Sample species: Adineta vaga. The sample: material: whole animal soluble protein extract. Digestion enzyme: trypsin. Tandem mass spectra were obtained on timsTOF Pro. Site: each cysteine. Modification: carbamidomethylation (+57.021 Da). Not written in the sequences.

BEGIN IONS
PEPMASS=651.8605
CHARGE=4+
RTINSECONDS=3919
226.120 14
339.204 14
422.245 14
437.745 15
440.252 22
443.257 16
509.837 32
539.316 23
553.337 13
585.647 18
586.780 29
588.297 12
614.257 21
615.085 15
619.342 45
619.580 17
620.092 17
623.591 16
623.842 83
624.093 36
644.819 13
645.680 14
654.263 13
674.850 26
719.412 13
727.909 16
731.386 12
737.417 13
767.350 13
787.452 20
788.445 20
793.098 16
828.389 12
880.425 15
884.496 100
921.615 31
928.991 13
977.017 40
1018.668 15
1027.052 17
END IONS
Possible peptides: unassigned